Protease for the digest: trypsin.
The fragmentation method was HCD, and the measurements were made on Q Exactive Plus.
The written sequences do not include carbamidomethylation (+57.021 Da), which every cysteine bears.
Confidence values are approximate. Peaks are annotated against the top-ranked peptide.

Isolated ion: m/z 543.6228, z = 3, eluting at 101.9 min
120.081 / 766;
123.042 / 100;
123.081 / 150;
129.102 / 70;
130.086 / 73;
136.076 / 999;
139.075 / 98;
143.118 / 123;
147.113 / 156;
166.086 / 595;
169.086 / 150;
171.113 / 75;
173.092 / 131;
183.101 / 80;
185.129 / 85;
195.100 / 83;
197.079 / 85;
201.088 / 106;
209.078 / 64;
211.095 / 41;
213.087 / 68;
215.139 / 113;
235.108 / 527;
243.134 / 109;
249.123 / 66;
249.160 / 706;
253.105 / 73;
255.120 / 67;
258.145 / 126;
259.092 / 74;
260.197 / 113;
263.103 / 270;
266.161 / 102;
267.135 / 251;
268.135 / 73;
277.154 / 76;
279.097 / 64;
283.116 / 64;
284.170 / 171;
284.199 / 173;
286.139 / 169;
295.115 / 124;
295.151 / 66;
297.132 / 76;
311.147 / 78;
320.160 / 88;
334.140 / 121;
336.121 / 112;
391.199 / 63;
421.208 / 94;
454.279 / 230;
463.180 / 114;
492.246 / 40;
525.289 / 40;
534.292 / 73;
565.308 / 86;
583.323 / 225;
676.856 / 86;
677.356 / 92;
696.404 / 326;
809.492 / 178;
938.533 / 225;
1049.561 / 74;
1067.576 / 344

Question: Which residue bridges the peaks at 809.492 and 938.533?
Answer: The difference is 129.041, which corresponds to glutamate (E), residue mass 129.043.

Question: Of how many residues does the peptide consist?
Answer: Its length is 14 residues.

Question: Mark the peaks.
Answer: Imm-Y 136.076, a2 249.160, y9 1067.576, y6 696.404, y4 454.279, y8 938.533, y5 583.323, y7 809.492, y2 284.170, int(DGI) 286.139, y1 147.113, int(YDG) 336.121, y2-H2O 266.161, y12++ iso1 677.356, y5-H2O 565.308, y12++ 676.856, b2 277.154, y9-H2O 1049.561, y9++ 534.292, y1-NH3 130.086, y1-H2O 129.102, y9-H2O++ 525.289

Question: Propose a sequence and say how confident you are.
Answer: LYDGIEELLEGLHK (almost certain)

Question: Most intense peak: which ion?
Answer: m/z 136.076 corresponds to Imm-Y, i.e. the immonium ion of tyrosine.